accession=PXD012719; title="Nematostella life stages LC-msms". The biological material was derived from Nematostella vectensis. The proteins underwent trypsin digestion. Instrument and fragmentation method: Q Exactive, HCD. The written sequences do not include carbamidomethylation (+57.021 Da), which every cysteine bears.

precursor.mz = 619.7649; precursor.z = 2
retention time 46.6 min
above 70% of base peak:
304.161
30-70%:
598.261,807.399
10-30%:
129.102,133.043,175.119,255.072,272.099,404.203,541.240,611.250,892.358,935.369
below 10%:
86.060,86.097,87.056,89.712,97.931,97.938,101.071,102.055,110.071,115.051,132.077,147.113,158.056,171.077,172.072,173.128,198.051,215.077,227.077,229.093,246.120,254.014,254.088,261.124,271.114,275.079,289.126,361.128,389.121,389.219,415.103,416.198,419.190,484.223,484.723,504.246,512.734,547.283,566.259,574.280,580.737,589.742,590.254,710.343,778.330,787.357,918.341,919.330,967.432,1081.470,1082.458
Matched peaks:
175.119	y1
304.161	y2
419.190	y3
547.283	y4
710.343	y5
807.399	y6
404.203	y6(2+)
967.432	y7
484.223	y7(2+)
512.734	y8(2+)
1081.470	y9
541.240	y9(2+)
158.056	b1
215.077	b2
272.099	b3
935.369	b8
198.051	b2-NH3
254.088	b3-H2O
255.072	b3-NH3
415.103	b4-NH3
918.341	b8-NH3
611.250	parent-NH3(2+)
115.051	int. GG
261.124	int. PY
275.079	int. GGC
389.219	int. PYK
504.246	int. PYKD
87.056	immonium N
102.055	immonium E
133.043	immonium C(cam)
Leading candidate: (carb)-NGGCPYKDER
Chance of being right: 70%
Next best: anything else (30%)
Measured neutral mass: 1237.515 Da